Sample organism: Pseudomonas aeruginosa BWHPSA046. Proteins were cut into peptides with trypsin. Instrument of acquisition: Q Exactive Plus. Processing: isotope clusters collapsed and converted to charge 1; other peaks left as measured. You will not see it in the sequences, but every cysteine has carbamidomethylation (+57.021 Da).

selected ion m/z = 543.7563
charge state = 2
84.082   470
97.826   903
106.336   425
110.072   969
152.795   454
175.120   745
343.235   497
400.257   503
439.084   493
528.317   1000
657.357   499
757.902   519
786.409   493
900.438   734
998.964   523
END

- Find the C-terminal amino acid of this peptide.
  Lysine, written K.

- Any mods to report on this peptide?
  None to report.

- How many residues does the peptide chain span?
  11 residues in total.

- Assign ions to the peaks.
  343.235 = y3+, 400.257 = y4+, 528.317 = y6+, 657.357 = y7+, 786.409 = y8+, 900.438 = y9+, 84.082 = imm(K-NH3)

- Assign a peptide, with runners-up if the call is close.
  ADNEEGAGPVK (99%)

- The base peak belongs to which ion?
  For m/z 528.317, the assignment is y6+: the last 6 residues (GAGPVK), charge 1+.

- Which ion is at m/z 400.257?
  Peak m/z 400.257 -> y4+: the last 4 residues (GPVK), charge 1+.

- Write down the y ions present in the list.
  y3, y4, y6, y7, y8 and y9.

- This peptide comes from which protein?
  CaiB/BaiF CoA-transferase family protein (bbsF_1, A0A069Q988), residues 163 to 173; it is shared, with other genes numbering 7.